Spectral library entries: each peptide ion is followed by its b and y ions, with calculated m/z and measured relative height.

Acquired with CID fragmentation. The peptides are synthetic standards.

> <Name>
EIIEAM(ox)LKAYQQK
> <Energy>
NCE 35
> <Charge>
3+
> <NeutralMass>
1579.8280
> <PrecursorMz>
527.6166
Ion m/z | rel. int. | ion
202.12 | 30 | y3^2
243.13 | 1025 | b2
275.17 | 28 | y2
283.65 | 105 | y4^2
319.17 | 201 | y5^2
356.22 | 112 | b3
383.22 | 336 | y6^2
403.23 | 155 | y3
439.76 | 546 | y7^2
472.76 | 147 | b8^2
485.26 | 241 | b4
508.28 | 664 | b9^2
513.28 | 3476 | y8^2
548.79 | 6316 | y9^2
566.29 | 476 | y4
589.81 | 299 | b10^2
613.32 | 10000 | y10^2
637.33 | 1771 | y5
653.84 | 52 | b11^2
669.86 | 3218 | y11^2
703.33 | 83 | b6
717.87 | 130 | b12^2
726.40 | 171 | y12^2
765.43 | 37 | y6
816.42 | 16 | b7
878.51 | 10 | y7
944.51 | 4 | b8
1015.55 | 14 | b9
1178.61 | 4 | b10

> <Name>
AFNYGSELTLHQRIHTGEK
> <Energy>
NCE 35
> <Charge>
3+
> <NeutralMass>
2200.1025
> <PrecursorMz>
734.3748
Ion m/z | rel. int. | ion
217.62 | 17 | y4^2
219.11 | 149 | b2
276.16 | 68 | y2
286.15 | 89 | y5^2
333.16 | 684 | b3
333.18 | 684 | y3
342.69 | 102 | y6^2
420.74 | 186 | y7^2
434.22 | 258 | y4
484.77 | 292 | y8^2
496.22 | 584 | b4
553.24 | 761 | b5
553.30 | 761 | y9^2
571.28 | 410 | y5
609.84 | 831 | y10^2
617.30 | 544 | b11^2
640.27 | 520 | b6
660.36 | 1526 | y11^2
681.33 | 944 | b12^2
684.37 | 646 | y6
759.38 | 511 | b13^2
769.32 | 180 | b7
781.43 | 1163 | y13^2
815.92 | 416 | b14^2
824.94 | 2827 | y14^2
840.47 | 286 | y7
853.45 | 10000 | y15^2
934.97 | 5742 | b16^2
934.98 | 5742 | y16^2
963.48 | 612 | b17^2
968.53 | 573 | y8
983.45 | 1885 | b9
992.01 | 8696 | y17^2
1028.01 | 701 | b18^2
1065.54 | 287 | y18^2
1096.53 | 265 | b10
1105.59 | 81 | y9
1233.59 | 109 | b11
1319.72 | 56 | y11

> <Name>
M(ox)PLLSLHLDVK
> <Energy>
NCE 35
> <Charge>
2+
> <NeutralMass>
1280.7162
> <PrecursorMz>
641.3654
Ion m/z | rel. int. | ion
245.10 | 2263 | b2
246.18 | 5815 | y2
306.18 | 63 | y5^2
358.18 | 3491 | b3
361.21 | 1091 | y3
404.72 | 70 | b7^2
406.24 | 153 | y7^2
461.26 | 154 | b8^2
462.78 | 318 | y8^2
471.26 | 3000 | b4
474.29 | 1654 | y4
518.78 | 1514 | b9^2
519.32 | 4055 | y9^2
558.30 | 918 | b5
567.85 | 1318 | y10^2
568.31 | 2576 | b10^2
611.35 | 3247 | y5
671.38 | 421 | b6
724.44 | 1923 | y6
808.44 | 1102 | b7
811.47 | 10000 | y7
921.52 | 1277 | b8
924.55 | 7002 | y8
1036.55 | 8892 | b9
1037.64 | 6758 | y9
1134.69 | 919 | y10
1135.62 | 3389 | b10

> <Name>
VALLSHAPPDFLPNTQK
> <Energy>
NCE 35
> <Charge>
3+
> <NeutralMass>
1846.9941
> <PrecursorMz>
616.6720
Ion m/z | rel. int. | ion
275.17 | 36 | y2
284.20 | 204 | b3
294.16 | 1278 | y5^2
311.19 | 49 | b6^2
346.71 | 55 | b7^2
350.70 | 260 | y6^2
376.22 | 102 | y3
395.23 | 241 | b8^2
397.28 | 136 | b4
424.24 | 353 | y7^2
443.76 | 124 | b9^2
484.31 | 85 | b5
490.26 | 239 | y4
501.27 | 786 | b10^2
530.28 | 732 | y9^2
574.81 | 2393 | b11^2
578.80 | 1259 | y10^2
587.31 | 10000 | y5
621.37 | 61 | b6
631.35 | 2969 | b12^2
679.88 | 126 | b13^2
682.85 | 151 | y12^2
692.41 | 725 | b7
700.40 | 672 | y6
726.37 | 983 | y13^2
736.90 | 43 | b14^2
782.91 | 1035 | y14^2
787.42 | 110 | b15^2
789.46 | 311 | b8
839.45 | 3398 | y15^2
847.47 | 506 | y7
851.45 | 331 | b16^2
874.97 | 263 | y16^2
886.51 | 41 | b9
962.49 | 160 | y8
1001.54 | 533 | b10
1059.55 | 273 | y9
1148.61 | 999 | b11
1156.60 | 54 | y10
1227.64 | 11 | y11
1261.69 | 381 | b12

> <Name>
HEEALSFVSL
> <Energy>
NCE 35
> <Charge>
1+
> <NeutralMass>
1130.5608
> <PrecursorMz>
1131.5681
Ion m/z | rel. int. | ion
318.20 | 17 | y3
396.15 | 149 | b3
465.27 | 34 | y4
467.19 | 388 | b4
552.30 | 285 | y5
580.27 | 1493 | b5
665.39 | 65 | y6
667.30 | 1094 | b6
736.42 | 142 | y7
814.37 | 2664 | b7
865.47 | 291 | y8
913.44 | 10000 | b8
994.51 | 85 | y9
1000.47 | 3757 | b9

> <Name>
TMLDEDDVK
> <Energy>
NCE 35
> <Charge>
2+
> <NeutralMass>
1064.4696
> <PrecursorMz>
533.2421
Ion m/z | rel. int. | ion
233.10 | 2510 | b2
246.18 | 534 | y2
303.14 | 58 | y5^2
346.18 | 628 | b3
361.21 | 170 | y3
417.20 | 441 | y7^2
461.21 | 250 | b4
476.24 | 294 | y4
482.72 | 398 | y8^2
590.25 | 130 | b5
605.28 | 436 | y5
705.28 | 116 | b6
720.30 | 2372 | y6
820.30 | 804 | b7
833.39 | 10000 | y7
919.37 | 341 | b8
964.43 | 150 | y8